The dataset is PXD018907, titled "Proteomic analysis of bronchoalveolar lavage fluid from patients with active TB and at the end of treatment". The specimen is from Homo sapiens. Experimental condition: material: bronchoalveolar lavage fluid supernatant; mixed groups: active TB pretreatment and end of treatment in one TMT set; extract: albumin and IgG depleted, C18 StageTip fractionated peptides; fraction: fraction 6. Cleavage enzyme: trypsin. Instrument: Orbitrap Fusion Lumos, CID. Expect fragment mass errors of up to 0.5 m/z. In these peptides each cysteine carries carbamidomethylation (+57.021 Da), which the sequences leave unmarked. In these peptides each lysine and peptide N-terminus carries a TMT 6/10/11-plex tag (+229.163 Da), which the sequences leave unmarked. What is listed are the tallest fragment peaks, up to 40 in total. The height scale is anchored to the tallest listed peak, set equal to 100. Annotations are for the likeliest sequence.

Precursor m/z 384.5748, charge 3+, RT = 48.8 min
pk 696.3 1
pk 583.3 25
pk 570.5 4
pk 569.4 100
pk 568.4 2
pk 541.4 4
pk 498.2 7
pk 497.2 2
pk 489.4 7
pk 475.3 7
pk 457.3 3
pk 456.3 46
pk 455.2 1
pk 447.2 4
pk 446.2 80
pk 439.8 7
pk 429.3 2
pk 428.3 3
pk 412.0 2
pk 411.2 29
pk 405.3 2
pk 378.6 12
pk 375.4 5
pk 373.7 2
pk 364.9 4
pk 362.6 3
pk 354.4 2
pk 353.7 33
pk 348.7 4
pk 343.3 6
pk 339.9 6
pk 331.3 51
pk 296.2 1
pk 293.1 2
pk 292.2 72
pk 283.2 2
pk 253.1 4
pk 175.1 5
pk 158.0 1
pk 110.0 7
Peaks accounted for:
175.1	y1 +R
331.3	y3 +GV
446.2	y4 +D
583.3	y5 +H
292.2	y5++
696.3	y6 +I
348.7	y6++
343.3	b1 +L
456.3	b2 +L
569.4	b3 +I
353.7	b4++ +H
411.2	b5++ +D
439.8	b6++ +G
489.4	b7++ +V
428.3	a2
541.4	a3
378.6	precursor-H2O+++
110.0	imm H
447.2	y4 iso1
457.3	b2 iso1
570.5	b3 iso1
Potential peptides:
- LLIHDGVR	99%
PTMs: only the fixed ones
Monoisotopic mass: 1150.7025 Da
Matched intensity: 90%
Backbone bonds with an ion: 7 of 7
Protein: Phospholysine phosphohistidine inorganic pyrophosphate phosphatase (LHPP, Q9H008)
Organism: Homo sapiens
Neutral mass: 1150.703 Da
Peptide ends: one end was not made by the enzyme